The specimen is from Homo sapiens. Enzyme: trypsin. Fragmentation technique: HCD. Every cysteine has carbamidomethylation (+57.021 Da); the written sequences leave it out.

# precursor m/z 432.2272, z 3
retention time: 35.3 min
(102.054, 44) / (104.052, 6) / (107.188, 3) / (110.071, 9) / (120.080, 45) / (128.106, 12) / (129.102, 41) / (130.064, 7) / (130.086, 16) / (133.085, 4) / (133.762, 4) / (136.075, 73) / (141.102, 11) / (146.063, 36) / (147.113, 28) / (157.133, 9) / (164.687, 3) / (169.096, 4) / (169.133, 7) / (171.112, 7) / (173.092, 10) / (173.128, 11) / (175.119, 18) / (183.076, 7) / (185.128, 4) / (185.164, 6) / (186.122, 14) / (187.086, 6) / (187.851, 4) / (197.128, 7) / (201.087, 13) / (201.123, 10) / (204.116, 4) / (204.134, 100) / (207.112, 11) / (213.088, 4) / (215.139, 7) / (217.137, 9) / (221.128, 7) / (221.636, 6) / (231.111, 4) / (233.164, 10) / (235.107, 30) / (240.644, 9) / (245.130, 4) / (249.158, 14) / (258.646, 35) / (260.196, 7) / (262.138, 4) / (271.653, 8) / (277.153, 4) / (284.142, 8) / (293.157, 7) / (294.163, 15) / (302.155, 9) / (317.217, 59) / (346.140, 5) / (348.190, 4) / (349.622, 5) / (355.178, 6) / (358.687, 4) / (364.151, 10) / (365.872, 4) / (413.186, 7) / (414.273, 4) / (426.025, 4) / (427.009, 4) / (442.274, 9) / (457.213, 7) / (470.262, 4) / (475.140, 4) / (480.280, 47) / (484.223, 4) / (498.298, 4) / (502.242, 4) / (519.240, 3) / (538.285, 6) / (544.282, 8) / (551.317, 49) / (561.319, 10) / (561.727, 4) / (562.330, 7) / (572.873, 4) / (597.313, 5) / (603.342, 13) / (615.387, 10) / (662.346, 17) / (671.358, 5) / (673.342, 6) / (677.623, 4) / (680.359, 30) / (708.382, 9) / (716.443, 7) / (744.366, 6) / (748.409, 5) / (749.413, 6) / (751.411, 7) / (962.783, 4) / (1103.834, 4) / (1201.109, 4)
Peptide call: (ac)-MKEIAEAYLGK
Estimated confidence: 99%
Mods: acetylation on the N-terminus | Elemental formula: C58H95N13O18S | Intensity explained: 61% | Protein match: Heat shock cognate 71 kDa protein (HSPA8, P11142) | Position in protein: 127-137 | Taxon: Homo sapiens | Observed mass: 1293.660 Da
Ions assigned: immonium E 102.054 | immonium M 104.052 | y1-H2O 129.102 | y1-NH3 130.086 | immonium Y 136.075 | a1 146.063 | y1 147.113 | internal IA-CO 157.133 | internal LG 171.112 | internal AE-CO 173.092 | internal AE-H2O 183.076 | internal IA 185.128 | y2-H2O 186.122 | internal AE 201.087 | y2 204.134 | internal AY-CO 207.112 | internal AY 235.107 | y4++ 240.644 | internal YL-CO 249.158 | internal YL 277.153 | b2-H2O 284.142 | b2 302.155 | y3 317.217 | internal EAY-H2O 346.140 | internal AYL 348.190 | internal EAY 364.151 | b3-H2O 413.186 | y4 480.280 | b4 544.282 | y5 551.317 | y10++ 561.319 | b5-H2O 597.313 | y6-H2O 662.346 | y6 680.359 | b6 744.366